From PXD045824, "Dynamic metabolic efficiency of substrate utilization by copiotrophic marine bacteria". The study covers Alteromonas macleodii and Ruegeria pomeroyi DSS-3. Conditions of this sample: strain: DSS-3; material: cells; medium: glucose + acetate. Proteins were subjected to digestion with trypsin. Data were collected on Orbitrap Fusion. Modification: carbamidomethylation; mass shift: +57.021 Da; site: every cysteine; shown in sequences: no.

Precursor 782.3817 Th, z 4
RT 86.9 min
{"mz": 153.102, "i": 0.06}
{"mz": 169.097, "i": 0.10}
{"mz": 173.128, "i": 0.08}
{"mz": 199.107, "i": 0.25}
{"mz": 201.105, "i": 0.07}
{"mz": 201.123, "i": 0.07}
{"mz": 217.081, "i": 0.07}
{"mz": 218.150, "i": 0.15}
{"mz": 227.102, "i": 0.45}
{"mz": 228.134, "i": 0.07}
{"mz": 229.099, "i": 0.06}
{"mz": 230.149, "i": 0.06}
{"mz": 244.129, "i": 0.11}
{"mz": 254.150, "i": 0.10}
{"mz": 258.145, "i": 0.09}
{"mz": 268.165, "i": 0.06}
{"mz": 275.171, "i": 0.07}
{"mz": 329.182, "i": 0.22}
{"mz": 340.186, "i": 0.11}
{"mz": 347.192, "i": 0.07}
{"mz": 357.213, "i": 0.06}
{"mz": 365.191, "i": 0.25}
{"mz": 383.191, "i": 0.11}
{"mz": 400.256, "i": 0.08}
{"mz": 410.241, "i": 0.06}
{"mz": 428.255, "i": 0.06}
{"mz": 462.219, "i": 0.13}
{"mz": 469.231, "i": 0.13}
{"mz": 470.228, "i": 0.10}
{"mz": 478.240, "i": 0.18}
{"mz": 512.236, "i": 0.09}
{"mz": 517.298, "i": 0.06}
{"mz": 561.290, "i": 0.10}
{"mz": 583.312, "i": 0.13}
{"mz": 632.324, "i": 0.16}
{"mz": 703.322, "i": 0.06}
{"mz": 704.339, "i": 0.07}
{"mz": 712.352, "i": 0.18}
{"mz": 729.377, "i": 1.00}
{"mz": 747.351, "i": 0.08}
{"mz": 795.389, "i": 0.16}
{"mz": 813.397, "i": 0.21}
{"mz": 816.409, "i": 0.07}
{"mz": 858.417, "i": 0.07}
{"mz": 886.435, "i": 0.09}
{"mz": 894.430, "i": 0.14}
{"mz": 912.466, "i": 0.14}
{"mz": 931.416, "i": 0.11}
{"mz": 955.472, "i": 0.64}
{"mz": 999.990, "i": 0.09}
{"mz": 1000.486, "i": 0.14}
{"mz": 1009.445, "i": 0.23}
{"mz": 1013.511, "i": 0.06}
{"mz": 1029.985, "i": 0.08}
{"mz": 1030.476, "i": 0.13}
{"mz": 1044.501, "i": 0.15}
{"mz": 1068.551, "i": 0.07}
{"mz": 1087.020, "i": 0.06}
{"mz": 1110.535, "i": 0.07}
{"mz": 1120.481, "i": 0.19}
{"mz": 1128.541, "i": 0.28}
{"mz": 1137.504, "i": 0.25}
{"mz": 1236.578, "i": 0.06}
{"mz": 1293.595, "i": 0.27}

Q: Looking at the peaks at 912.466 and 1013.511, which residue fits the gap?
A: The spacing comes out at 101.045. That corresponds to threonine (T), residue mass 101.048.

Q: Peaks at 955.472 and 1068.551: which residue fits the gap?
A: The observed gap, 113.079, agrees with the residue mass of leucine or isoleucine (L/I), 113.084.

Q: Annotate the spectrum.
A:
| m/z | ion |
|---|---|
| 169.097 | PA internal |
| 201.105 | PM-CO internal |
| 201.123 | y2-NH3 |
| 217.081 | TD internal |
| 218.150 | y2 |
| 227.102 | b2-NH3 |
| 229.099 | PM internal |
| 230.149 | TK internal |
| 244.129 | b2 |
| 268.165 | PAV internal |
| 329.182 | y3-H2O |
| 340.186 | PEL internal |
| 347.192 | y3 |
| 365.191 | y7++ |
| 383.191 | PAVD internal |
| 462.219 | y4 |
| 469.231 | y9-H2O++ |
| 470.228 | b4 |
| 478.240 | y9++ |
| 512.236 | PAVDE internal |
| 561.290 | y5 |
| 583.312 | b5 |
| 632.324 | y6 |
| 712.352 | b6 |
| 729.377 | y7 |
| 795.389 | b7-H2O |
| 813.397 | b7 |
| 858.417 | y8 |
| 886.435 | y24+++ |
| 912.466 | b8 |
| 955.472 | y9 |
| 999.990 | y18++ |
| 1000.486 | y18++ 13C |
| 1013.511 | b9 |
| 1029.985 | b18++ |
| 1068.551 | y10 |
| 1110.535 | b10-H2O |
| 1128.541 | b10 |

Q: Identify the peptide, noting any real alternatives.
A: KDPELETVTDPMSETKQELPEPAVDEAK
Chance of being right: 99%

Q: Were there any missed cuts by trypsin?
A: Missed sites: 2, after K1 and K16.

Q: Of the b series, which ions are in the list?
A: b2, b4, b5, b6, b7, b8, b9, b10 and b18.